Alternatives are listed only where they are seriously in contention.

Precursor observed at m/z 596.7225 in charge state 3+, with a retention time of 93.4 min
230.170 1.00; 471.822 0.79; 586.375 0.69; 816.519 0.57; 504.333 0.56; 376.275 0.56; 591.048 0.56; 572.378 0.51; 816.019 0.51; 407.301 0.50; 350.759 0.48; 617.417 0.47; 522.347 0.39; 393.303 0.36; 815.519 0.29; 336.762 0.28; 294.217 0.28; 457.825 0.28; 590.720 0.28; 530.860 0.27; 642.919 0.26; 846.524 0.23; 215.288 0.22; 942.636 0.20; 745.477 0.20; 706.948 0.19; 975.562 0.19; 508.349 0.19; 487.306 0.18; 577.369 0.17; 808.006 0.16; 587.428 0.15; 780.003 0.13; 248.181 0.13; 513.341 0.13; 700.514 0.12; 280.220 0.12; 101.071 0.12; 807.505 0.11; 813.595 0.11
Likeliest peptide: [+229.1629]-K[+229.1629]LLEELLN[+0.9840]K[+229.1629] 80%
Observed mass: 1787.146 Da
Ion assignments: intact tag 230.17, b1^2 294.22, b2^2 350.76, y1 376.28, b3^2 407.30, b4^2 471.82, y3-18 586.38, b1 587.43, p-18^3 590.72, p-17^3 591.05, b2 700.51, b8^2 706.95, b3 813.60, b4 942.64, y6 975.56

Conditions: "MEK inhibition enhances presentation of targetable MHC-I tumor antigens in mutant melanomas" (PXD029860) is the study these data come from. Species of origin: Homo sapiens. Conditions of this sample: strain: SK-MEL-2; material: melanoma cells. Enzyme used for proteolysis: trypsin. Spectra were recorded on Orbitrap Exploris 480 using HCD fragmentation.